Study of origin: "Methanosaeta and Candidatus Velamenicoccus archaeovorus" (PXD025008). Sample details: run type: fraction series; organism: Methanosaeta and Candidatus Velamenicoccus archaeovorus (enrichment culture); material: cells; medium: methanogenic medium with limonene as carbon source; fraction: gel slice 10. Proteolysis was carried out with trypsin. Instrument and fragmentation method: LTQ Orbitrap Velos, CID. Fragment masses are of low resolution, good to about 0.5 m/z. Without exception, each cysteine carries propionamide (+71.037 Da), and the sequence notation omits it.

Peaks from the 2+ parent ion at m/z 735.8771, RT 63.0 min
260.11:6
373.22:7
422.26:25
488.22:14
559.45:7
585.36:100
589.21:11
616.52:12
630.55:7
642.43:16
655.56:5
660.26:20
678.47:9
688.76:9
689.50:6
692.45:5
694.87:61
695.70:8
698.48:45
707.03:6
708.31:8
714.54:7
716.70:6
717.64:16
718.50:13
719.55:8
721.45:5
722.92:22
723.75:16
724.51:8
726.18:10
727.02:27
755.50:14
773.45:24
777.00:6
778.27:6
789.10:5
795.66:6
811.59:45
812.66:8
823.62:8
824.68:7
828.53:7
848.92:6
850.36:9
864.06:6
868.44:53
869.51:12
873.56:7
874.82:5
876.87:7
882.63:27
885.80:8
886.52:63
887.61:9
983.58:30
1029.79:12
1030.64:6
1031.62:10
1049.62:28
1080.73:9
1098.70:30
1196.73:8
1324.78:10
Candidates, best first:
1. SGDLDTALIYFQK [0.99]
Modified residues: none
Calculated mass: 1469.7402 Da
Mass error: -0.4 ppm
Backbone bonds with an ion: 11 of 12
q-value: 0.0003
Order not fixed by the main ion series: G2-D3
Fragment annotation: 422.26 = y3, 585.36 = y4, 698.48 = y5, 811.59 = y6, 882.63 = y7, 983.58 = y8, 1098.70 = y9, 692.45 = y12++, 260.11 = b3, 373.22 = b4, 488.22 = b5, 589.21 = b6, 660.26 = b7, 773.45 = b8, 886.52 = b9, 1049.62 = b10, 1196.73 = b11, 1324.78 = b12, 1080.73 = y9-H2O, 642.43 = b7-H2O, 755.50 = b8-H2O, 868.44 = b9-H2O, 1031.62 = b10-H2O, 727.02 = precursor-H2O++, 812.66 = y6 isotope, 869.51 = b9-H2O isotope, 887.61 = b9 isotope